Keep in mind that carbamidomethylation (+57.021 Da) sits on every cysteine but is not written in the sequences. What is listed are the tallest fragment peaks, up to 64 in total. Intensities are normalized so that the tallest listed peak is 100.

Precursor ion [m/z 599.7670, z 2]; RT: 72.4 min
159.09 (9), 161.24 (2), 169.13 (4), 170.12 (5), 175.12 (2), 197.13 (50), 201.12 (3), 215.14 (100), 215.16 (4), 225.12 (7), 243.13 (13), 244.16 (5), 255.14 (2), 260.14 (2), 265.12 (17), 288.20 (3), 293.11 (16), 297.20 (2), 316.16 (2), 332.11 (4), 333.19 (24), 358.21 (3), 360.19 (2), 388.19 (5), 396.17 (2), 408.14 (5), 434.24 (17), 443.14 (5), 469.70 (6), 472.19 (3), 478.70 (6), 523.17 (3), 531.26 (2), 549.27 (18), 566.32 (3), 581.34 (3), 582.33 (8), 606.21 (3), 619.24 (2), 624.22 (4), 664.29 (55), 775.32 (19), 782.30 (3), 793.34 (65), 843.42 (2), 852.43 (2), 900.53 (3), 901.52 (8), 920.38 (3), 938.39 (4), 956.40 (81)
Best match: EIYEDDTWK (confidence 99%)
Mods: none
Molecular formula: C54H75N11O20
Mass error: +0.4 ppm
Matched intensity: 77%
Backbone bonds with an ion: 6 of 8
Protein match: Sulfide dehydrogenase, flavoprotein subunit (fccB', O66600)
Location: 389-397
Neutral mass: 1197.519 Da
Assignments:
159.09 immonium W
215.14 a2+
225.12 b2-H2O+
243.13 b2+
265.12 int. YE-CO
293.11 int. YE
316.16 y2-NH3+
332.11 int. DDT
333.19 y2+
388.19 b3-H2O+
408.14 int. YED
434.24 y3+
469.70 y7-H2O++
478.70 y7++
523.17 int. YEDD
531.26 y4-H2O+
549.27 y4+
664.29 y5+
775.32 y6-H2O+
793.34 y6+
938.39 y7-H2O+
956.40 y7+

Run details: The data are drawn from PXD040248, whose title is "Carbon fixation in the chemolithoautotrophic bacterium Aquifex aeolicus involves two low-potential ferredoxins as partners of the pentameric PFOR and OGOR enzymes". The sample originates from Aquifex aeolicus. Conditions of this sample: strain: VF5; material: cells; medium: SME mineral medium with H2/CO2 and thiosulfate; time: late exponential phase; extract: soluble fraction. enzyme=trypsin. Mass spectrometer Q Exactive, fragmentation HCD.